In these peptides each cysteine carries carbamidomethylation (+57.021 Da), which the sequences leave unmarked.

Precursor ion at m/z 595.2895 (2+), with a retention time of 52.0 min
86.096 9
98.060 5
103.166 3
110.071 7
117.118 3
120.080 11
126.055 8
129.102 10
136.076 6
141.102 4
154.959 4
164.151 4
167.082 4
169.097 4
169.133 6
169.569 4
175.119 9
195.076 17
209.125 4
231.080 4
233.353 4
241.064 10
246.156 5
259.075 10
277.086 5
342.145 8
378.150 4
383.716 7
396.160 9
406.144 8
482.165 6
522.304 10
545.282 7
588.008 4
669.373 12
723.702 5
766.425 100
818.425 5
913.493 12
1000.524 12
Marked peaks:
m/z 175.119: y1 +R
m/z 246.156: y2 +A
m/z 522.304: y4 +YI
m/z 669.373: y5 +F
m/z 766.425: y6 +P
m/z 383.716: y6²⁺
m/z 913.493: y7 +F
m/z 1000.524: y8 +S
m/z 277.086: b2 +[Acetyl]-M[Oxidation]S
m/z 259.075: b2-H2O
m/z 406.144: b3-H2O
m/z 396.160: a3
m/z 86.096: immonium L/I
m/z 120.080: immonium F
m/z 136.076: immonium Y
Match: [Acetyl]-M[Oxidation]SFPFYIAR - 99%
PTMs: acetylation on the N-terminus and oxidation on M1
Molecular formula: C57H80N12O14S
Monoisotopic mass: 1188.5638 Da
Precursor mass error: +0.6 ppm
Cleavages seen: 7 of 8
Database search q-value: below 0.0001
Order taken from the database: Y6-I7

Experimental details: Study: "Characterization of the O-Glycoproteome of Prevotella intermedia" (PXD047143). Species of origin: Prevotella intermedia ATCC 25611 = DSM 20706. Sample details: strain: ATCC 25611. Digestion of the proteins employed trypsin. The experiment used Orbitrap Fusion Lumos as its mass spectrometer.